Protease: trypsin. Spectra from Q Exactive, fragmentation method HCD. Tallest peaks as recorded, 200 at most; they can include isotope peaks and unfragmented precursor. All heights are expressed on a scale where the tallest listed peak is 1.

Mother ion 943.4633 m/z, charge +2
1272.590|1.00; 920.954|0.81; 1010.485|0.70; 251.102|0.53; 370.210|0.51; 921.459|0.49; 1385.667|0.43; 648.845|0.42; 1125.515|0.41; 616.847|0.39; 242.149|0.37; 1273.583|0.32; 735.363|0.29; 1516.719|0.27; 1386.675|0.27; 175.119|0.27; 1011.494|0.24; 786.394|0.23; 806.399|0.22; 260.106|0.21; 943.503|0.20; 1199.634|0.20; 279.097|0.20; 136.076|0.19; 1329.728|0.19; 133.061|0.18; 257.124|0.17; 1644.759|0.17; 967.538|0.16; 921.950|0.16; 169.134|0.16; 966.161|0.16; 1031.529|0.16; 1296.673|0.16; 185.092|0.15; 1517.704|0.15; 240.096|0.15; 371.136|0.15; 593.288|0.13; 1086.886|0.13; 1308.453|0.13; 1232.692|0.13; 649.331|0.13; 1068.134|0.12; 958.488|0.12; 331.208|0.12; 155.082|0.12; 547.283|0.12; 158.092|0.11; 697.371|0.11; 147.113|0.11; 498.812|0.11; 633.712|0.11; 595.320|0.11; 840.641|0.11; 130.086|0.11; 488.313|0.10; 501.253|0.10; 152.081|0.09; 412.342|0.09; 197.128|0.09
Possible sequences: none found
Measured neutral mass: 1884.912 Da